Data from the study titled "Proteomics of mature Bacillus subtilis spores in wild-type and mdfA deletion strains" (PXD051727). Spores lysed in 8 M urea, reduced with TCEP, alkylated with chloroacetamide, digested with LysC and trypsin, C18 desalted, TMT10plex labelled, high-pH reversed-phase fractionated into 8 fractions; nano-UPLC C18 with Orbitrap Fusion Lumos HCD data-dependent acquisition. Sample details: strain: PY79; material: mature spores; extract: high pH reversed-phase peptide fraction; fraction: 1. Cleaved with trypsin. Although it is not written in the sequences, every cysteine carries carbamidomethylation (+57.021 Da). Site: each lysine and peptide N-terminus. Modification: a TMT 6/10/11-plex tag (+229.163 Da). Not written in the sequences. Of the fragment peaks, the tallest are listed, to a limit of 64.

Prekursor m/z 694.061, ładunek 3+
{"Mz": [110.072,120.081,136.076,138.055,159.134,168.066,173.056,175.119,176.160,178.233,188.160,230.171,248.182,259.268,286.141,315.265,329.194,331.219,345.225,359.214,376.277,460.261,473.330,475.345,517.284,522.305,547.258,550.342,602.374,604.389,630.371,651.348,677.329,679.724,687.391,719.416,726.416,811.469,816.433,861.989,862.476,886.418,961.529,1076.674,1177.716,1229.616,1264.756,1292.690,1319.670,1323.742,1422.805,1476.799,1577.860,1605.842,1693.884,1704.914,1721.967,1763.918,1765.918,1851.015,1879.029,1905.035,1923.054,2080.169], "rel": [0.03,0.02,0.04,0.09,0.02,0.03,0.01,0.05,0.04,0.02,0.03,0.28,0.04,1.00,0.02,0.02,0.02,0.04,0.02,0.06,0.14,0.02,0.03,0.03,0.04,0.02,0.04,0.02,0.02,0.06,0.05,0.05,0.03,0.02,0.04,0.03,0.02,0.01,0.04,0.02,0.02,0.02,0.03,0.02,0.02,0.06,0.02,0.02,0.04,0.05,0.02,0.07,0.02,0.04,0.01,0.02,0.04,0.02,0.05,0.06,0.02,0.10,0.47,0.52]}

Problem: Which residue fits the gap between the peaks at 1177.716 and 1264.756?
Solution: The distance between the peaks is 87.040, which fits the residue mass of serine (S), 87.032.

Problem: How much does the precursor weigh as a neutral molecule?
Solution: The value is 2079.161 Da, the product of (m/z − 1.00728) and 3.

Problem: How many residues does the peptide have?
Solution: 13 residues in total.

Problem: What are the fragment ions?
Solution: y1 (376.28), y2 (475.35), y3 (604.39), y4 (719.42), y5 (1076.67), y6 (1177.72), y7 (1264.76), y12 (1721.97), b1 (359.21), b2 (460.26), b3 (517.28), b4 (630.37), b5 (687.39), b6 (816.43), b10 (1476.80), b11 (1605.84), b12 (1704.91), a1 (331.22), a4 (602.37), prec (2080.17), whole tag (230.17)

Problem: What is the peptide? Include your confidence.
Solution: {"ETGIGESTKDEVK": 0.99}

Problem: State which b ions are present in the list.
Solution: b1, b2, b3, b4, b5, b6, b10, b11 and b12.

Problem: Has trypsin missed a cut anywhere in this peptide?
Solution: 1 missed, following K9.

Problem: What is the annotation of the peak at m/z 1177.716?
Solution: m/z 1177.716 corresponds to y6, i.e. the last 6 residues (TKDEVK), charge 1+.

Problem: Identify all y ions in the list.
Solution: y1, y2, y3, y4, y5, y6, y7 and y12.